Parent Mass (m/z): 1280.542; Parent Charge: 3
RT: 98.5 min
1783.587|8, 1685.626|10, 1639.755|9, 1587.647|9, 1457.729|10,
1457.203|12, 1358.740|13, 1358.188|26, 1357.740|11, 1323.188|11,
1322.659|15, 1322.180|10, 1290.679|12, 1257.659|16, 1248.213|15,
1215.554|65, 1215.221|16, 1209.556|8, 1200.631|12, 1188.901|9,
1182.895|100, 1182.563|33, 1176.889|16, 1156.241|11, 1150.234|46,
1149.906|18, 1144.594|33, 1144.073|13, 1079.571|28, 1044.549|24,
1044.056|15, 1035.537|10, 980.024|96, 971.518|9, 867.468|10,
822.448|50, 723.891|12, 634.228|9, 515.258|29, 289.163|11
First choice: KS[+79.9663]AS[+79.9663]S[+79.9663]ES[+79.9663]EAENLEAQPQSTVRPEEIPPIPENR
Confidence in the match: 65%
Runners-up: something unlisted, 35%
Measured neutral mass: 3838.604 Da
Fragment matches: y_2 289.163 | y_4 515.258 | y_12²⁺ 723.891 | y_7 822.448 | y_15²⁺ 867.468 | y_17-NH3²⁺ 971.518 | y_17²⁺ 980.024 | y_18-NH3²⁺ 1035.537 | y_18²⁺ 1044.056 | y_18²⁺ M+1 1044.549 | y_19²⁺ 1079.571 | b_20-NH3²⁺ 1188.901 | y_21²⁺ 1200.631 | y_22²⁺ 1257.659 | y_11 1290.679 | y_23²⁺ 1322.180 | b_15-H3PO4 1783.587

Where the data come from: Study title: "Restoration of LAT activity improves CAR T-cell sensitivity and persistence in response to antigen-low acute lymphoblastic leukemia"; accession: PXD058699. Sample source (organism): Homo sapiens. Conditions of this sample: strain: Jurkat (CD22BBz CAR clone) co-incubated with NALM6; material: cells; time: 15 min co-incubation; extract: phosphopeptides (TiO2 and Fe-NTA enrichment); fraction: high pH fraction 11. The digesting enzyme was trypsin. For these measurements the instrument was Q Exactive HF-X and fragmentation was done by HCD.